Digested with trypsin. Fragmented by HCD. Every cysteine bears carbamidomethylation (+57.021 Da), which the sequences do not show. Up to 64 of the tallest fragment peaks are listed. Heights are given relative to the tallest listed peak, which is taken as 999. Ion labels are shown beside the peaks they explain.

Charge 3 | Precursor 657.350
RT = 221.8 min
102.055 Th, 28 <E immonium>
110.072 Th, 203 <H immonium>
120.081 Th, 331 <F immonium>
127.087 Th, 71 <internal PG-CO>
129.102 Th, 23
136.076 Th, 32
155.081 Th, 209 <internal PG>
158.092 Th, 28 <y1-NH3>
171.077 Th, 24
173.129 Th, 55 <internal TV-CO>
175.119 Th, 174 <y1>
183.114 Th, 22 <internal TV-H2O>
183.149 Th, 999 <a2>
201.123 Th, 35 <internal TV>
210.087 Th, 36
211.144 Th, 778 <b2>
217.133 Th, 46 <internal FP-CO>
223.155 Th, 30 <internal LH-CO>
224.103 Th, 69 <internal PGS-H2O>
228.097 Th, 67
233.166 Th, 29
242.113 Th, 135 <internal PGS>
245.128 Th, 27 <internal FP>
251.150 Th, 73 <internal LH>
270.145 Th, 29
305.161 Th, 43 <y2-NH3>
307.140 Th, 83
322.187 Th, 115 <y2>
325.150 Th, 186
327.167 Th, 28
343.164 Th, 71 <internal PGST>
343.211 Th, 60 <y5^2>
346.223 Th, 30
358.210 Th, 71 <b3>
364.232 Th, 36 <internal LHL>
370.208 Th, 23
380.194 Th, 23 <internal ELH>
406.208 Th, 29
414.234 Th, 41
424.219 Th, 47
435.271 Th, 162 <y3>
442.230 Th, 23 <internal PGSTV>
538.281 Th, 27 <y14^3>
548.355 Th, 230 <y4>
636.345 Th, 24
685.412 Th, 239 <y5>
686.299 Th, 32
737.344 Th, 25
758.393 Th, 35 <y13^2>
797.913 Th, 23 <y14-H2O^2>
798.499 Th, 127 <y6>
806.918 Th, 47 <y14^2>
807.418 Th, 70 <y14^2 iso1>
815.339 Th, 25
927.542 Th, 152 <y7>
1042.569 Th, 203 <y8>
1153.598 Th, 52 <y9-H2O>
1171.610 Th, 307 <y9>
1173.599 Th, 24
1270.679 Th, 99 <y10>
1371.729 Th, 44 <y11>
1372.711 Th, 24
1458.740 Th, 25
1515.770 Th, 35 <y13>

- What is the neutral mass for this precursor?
  First m/z − 1.00728, then × 3: 1969.028 Da.

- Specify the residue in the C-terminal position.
  R (arginine).

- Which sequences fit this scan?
  PLFPGSTVEDELHLIFR
Confidence: 99%